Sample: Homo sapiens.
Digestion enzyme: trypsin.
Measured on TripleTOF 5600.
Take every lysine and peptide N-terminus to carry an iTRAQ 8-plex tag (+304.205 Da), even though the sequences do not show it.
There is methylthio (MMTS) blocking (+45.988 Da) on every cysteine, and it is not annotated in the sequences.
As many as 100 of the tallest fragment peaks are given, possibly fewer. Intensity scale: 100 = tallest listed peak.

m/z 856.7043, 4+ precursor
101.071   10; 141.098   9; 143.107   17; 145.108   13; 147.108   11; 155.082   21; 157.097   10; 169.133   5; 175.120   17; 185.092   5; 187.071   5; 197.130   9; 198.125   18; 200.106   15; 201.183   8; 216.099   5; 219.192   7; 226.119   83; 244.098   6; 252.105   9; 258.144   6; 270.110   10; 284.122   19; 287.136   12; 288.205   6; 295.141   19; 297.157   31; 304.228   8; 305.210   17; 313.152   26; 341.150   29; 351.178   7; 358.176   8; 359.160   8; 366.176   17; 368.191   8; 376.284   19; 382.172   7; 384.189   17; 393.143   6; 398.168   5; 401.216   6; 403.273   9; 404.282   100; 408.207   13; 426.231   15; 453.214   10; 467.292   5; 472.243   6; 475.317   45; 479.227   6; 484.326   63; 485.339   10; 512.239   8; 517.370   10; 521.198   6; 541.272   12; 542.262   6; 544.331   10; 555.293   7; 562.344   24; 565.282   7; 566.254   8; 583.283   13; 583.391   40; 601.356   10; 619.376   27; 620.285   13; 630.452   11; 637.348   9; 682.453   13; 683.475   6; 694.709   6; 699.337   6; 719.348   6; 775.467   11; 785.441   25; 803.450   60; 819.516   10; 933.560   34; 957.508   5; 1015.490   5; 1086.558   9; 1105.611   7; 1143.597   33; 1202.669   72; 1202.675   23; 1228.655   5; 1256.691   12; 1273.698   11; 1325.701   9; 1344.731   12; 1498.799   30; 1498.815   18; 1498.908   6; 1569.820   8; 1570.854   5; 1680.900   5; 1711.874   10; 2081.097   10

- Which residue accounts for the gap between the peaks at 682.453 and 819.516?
  The residue mass of histidine (H) is 137.059, which matches the gap of 137.063.

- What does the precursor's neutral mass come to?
  3422.788 Da, from (m/z − 1.00728) × 4.

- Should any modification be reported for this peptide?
  No reportable modification.

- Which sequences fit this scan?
  VASGPSPGEGISPQSAQAPQAPGDNHVVPVLR
ID confidence: 99%

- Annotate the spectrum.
  y1 (175.12) | y2 (288.21) | y4 (484.33) | y5 (583.39) | y6 (682.45) | y7 (819.52) | y8 (933.56) | y8^2 (467.29) | y10 (1105.61) | y11 (1202.67) | y12 (1273.70) | y12^2 (637.35) | y14 (1498.82) | y15 (1569.82) | y15^2 (785.44) | y20 (2081.10) | b1 (404.28) | b2 (475.32) | b3 (562.34) | b4 (619.38) | b6 (803.45) | b9 (1086.56) | b10 (1143.60) | b11 (1256.69) | y16-NH3 (1680.90) | b3-H2O (544.33) | b4-H2O (601.36) | b12-H2O (1325.70) | a1 (376.28) | a6 (775.47) | internal GP (155.08) | internal PS-CO (157.10) | internal VP-CO (169.13) | internal PS (185.09) | internal GE (187.07) | internal VP (197.13) | internal PQ-CO (198.13) | internal QS (216.10) | internal PQ (226.12) | internal GIS (258.14) | internal PGD (270.11) | internal PGE (284.12) | internal QSA (287.14) | internal SPQ-H2O (295.14) | internal QAP (297.16) | internal SPQ (313.15) | internal NHV (351.18) | internal AQAP (368.19) | internal PQSA (384.19) | internal PQAPGD (566.25) | internal PQSAQA (583.28) | imm Q (101.07)

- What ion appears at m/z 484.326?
  m/z 484.326 corresponds to y4, i.e. the last 4 residues (PVLR), charge 1+.